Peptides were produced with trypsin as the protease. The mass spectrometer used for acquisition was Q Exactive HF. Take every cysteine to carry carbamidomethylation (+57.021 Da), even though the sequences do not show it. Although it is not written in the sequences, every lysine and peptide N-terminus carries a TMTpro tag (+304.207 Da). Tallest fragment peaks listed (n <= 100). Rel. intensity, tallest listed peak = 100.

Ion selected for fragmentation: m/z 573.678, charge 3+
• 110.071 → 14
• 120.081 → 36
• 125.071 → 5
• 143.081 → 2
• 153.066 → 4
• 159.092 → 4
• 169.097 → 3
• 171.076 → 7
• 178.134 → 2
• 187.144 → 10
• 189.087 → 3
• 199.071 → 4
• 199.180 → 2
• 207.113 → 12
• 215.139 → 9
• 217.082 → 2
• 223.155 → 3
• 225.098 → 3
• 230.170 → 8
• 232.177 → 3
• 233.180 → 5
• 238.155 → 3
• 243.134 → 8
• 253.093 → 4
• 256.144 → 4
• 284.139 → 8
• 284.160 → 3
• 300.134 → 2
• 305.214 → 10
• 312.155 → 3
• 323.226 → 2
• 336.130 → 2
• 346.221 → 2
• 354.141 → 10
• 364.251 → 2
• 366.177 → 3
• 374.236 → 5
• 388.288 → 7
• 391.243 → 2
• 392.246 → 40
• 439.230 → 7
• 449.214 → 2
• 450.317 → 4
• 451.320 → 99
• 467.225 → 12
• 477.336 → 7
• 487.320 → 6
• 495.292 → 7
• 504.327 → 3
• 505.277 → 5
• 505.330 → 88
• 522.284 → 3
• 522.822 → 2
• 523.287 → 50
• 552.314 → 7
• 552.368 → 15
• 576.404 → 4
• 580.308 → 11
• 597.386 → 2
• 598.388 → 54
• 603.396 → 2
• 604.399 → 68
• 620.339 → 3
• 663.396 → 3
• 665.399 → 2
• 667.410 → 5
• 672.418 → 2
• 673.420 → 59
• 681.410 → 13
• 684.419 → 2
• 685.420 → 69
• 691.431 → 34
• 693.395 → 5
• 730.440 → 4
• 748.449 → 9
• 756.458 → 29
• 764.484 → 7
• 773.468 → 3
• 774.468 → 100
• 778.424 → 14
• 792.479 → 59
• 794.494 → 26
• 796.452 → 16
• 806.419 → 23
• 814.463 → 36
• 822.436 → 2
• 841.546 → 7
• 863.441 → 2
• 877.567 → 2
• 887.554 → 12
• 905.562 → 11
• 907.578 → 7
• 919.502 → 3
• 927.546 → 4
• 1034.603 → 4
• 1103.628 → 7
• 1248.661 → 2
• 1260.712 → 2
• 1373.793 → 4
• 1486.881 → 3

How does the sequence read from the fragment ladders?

Precursor m/z = 573.678, charge = 3+, neutral mass = 1718.012 Da.

y ions read from the C-terminal end; the starting point is water plus a proton (19.018):
y1 451.320: +432.302 = K(+304.21)
y2 598.388: +147.068 = F
y3 685.420: +87.032 = S
y4 814.463: +129.043 = E
y5 927.546: +113.083 = L/I
MH+ - last y ion: 791.47 = an unread stretch

b ions read from the N-terminal end; the starting point is a proton (1.007):
b1 392.246: +391.239 = S with the terminal +304.21
b2 505.330: +113.084 = L/I
b3 604.399: +99.069 = V
b4 691.431: +87.032 = S
b5 792.479: +101.048 = T
b6 905.562: +113.083 = L/I
b7 1034.603: +129.041 = E
Taking water and the last b ion from MH+ leaves 666.41 = an unread stretch

Peptide matched to the spectrum: SIVSTLESFK, computed mass 1718.011 Da. The masses do not tell L from I, so that choice is not read from the ladders.

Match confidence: 99%
Marked peaks: 120.08 = imm(F); 171.08 = int. ST-H2O; 187.14 = int. TL-CO; 189.09 = int. ST; 199.07 = int. ES-H2O; 215.14 = int. TL; 217.08 = int. ES; 243.13 = int. LE; 305.21 = intact tag; 364.25 = a1; 392.25 = b1; 451.32 = y1; 477.34 = a2; 487.32 = b2-H2O; 505.33 = b2; 576.40 = a3; 598.39 = y2; 604.40 = b3; 667.41 = y3-H2O; 673.42 = b4-H2O; 685.42 = y3; 691.43 = b4; 764.48 = a5; 774.47 = b5-H2O; 792.48 = b5; 796.45 = y4-H2O; 814.46 = y4; 877.57 = a6; 887.55 = b6-H2O; 905.56 = b6; 927.55 = y5; 1034.60 = b7; 1103.63 = b8-H2O